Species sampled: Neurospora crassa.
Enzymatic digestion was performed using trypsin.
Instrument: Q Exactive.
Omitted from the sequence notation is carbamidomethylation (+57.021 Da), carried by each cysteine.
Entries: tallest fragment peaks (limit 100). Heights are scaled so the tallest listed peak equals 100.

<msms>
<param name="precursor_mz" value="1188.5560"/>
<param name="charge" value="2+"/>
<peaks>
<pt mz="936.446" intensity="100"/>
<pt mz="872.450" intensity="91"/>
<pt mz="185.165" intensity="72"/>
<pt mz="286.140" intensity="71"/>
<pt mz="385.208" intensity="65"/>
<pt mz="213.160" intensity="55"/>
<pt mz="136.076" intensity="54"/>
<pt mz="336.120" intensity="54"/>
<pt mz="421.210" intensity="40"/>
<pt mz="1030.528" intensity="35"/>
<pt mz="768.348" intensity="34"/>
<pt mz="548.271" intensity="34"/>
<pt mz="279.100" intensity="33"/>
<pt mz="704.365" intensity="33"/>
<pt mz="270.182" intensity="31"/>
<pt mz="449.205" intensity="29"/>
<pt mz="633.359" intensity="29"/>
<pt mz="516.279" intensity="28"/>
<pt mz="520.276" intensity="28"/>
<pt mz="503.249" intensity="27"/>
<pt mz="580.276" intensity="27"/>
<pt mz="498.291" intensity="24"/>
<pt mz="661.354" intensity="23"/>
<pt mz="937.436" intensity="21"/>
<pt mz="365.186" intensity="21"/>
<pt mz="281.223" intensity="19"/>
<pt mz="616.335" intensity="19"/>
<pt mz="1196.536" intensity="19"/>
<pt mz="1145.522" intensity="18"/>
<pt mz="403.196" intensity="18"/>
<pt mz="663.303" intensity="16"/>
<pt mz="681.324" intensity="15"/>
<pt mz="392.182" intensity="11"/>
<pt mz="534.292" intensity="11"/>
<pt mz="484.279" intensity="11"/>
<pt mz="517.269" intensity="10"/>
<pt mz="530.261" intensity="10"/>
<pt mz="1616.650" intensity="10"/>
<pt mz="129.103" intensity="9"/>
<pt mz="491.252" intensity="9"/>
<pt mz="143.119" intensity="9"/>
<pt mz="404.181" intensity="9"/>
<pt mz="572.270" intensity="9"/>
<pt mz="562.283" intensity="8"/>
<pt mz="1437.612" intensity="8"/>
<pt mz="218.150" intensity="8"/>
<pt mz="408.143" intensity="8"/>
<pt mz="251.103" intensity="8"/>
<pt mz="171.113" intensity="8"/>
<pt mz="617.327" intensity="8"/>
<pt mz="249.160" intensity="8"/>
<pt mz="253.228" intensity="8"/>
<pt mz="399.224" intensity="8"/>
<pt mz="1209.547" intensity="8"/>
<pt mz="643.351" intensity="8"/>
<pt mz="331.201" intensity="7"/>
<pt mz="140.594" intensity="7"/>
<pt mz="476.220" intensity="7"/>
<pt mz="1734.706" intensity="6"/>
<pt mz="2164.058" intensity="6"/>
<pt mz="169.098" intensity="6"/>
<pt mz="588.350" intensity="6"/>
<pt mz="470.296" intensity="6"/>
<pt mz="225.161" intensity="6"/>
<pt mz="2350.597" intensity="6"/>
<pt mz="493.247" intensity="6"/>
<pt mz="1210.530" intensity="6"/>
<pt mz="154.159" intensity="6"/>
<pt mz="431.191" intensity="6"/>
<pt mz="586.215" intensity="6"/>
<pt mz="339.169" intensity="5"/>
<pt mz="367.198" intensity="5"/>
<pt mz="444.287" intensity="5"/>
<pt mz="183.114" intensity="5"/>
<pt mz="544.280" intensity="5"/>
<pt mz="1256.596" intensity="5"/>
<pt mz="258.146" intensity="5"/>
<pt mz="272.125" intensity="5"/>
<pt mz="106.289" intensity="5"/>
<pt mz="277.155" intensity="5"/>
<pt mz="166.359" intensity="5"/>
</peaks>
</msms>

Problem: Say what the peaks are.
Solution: 129.103 -> y1-H2O, 136.076 -> Y immonium, 185.165 -> a2, 213.160 -> b2, 218.150 -> y2, 270.182 -> internal GLV, 286.140 -> internal DGL, 336.120 -> internal YDG, 365.186 -> y3, 385.208 -> internal DGLV, 392.182 -> internal LYD, 404.181 -> internal STSQ, 408.143 -> internal DYE, 449.205 -> internal LYDG, 476.220 -> y4-NH3, 491.252 -> b4, 493.247 -> y4, 516.279 -> y5-CH4SO, 520.276 -> a5, 530.261 -> b5-H2O, 548.271 -> b5, 572.270 -> internal PASTSQ, 580.276 -> y5, 617.327 -> y6-CH4SO, 633.359 -> a6, 643.351 -> b6-H2O, 661.354 -> b6, 681.324 -> y6, 872.450 -> y9-CH4SO, 936.446 -> y9, 1209.547 -> y12

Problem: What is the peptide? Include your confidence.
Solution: VLYDGLVDYEDGTPASTSQM[Oxidation]AK
P(correct): 0.99

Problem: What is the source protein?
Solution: Cytochrome c1, heme protein, mitochondrial (cyt-1, P07142), residues 237 to 258.